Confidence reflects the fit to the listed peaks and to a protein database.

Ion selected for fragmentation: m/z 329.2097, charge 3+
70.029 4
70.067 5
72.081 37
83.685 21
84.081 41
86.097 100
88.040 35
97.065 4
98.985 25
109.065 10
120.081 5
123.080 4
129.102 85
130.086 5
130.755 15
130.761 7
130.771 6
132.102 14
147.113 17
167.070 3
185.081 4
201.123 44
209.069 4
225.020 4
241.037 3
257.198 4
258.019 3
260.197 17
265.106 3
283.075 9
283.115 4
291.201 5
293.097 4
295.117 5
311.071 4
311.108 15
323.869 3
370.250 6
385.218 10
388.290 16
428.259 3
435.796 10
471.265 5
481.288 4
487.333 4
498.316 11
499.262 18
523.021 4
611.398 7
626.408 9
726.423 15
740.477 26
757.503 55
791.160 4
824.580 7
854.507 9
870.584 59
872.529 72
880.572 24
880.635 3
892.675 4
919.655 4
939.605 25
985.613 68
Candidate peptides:
* DLRNVKKL (firm, 99%)
Mods: none
Error: -0.8 ppm
Explained intensity: 55%
Bonds covered: 7 of 7
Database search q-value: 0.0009
Organism: Homo sapiens
Observed mass: 984.607 Da
Order not shown by the fragments: none
Interpreted peaks:
132.102: y1
260.197: y2
388.290: y3
757.503: y6
870.584: y7
435.796: y7^2
385.218: b3
499.262: b4
726.423: b6
740.477: y6-17
88.040: a1
201.123: a2
471.265: a4
985.613: parent
257.198: KK internal
498.316: RNVK internal
72.081: immonium V
84.081: immonium K-17
86.097: immonium L/I

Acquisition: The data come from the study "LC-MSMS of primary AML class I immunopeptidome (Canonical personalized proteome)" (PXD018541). The sample analysed here came from Homo sapiens. About 98 million thawed leukemic blasts were snap-frozen. MHC class I peptides were immunopurified and analysed by label-free LC-MS/MS on a Q Exactive HF, mostly in two technical replicates per sample. The sample: material: leukemic blasts; clinical group: acute myeloid leukemia; extract: MHC class I peptides. Digestion protocol: none (no protease). Data acquired on Q Exactive HF.